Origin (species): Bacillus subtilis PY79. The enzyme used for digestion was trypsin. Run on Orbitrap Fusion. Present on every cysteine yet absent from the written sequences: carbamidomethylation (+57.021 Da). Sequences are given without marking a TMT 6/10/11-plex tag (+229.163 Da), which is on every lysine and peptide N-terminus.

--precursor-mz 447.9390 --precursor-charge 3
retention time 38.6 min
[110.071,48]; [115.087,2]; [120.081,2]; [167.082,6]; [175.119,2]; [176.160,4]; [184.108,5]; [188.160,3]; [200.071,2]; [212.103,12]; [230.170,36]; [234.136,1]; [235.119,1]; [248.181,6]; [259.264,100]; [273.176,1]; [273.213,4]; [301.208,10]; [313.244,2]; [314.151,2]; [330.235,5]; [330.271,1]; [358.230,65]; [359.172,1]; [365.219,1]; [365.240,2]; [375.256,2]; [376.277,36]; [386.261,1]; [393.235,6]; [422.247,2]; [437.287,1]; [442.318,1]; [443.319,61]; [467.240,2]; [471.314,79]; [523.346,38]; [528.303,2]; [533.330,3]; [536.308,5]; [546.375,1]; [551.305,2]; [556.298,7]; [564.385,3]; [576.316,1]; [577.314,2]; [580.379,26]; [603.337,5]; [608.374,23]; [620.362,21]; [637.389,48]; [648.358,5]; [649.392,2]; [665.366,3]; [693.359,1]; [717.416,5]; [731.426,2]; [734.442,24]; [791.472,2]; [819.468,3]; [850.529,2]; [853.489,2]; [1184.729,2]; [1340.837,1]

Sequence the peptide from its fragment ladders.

The precursor m/z of 447.9390 at charge 3+ translates to a neutral mass of 1340.795 Da.

y series, reading in from the C-terminus, initial value water plus a proton (19.018):
y1 376.277: +357.259 = K(+229.16)
y2 523.346: +147.069 = F
y3 637.389: +114.043 = N
y4 734.442: +97.053 = P
The gap from the last y ion to the whole peptide (MH+) is 607.36, which corresponds to an unread stretch

From the N-terminus, the b series, with one proton (1.007) as its origin:
b1 301.208: +300.201 = A with the terminal +229.16
b2 358.230: +57.022 = G
b3 471.314: +113.084 = L/I
b4 608.374: +137.060 = H
b6 819.468: +211.094 = a gap, perhaps N + P
MH+ minus water minus the last b ion: 504.32 = a gap, perhaps F + K(+229.16)

The sequence assigned to this spectrum is AGIHPNFK, and its computed mass is 1340.797 Da. The steps do not tell L from I, so the letters chosen there are not shown by the ladders.

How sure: 0.99
Peak identities:
- Imm-H, 110.071
- Imm-F, 120.081
- internal-PN-CO, 184.108
- internal-PN, 212.103
- tag ion, 230.170
- internal-HP, 235.119
- a1, 273.213
- b1, 301.208
- a2, 330.235
- b2, 358.230
- internal-PNF, 359.172
- y1, 376.277
- a3, 443.319
- b3, 471.314
- y2, 523.346
- a4, 580.379
- b4, 608.374
- y3-NH3, 620.362
- y3, 637.389
- y4-NH3, 717.416
- y4, 734.442
- a6, 791.472
- b6, 819.468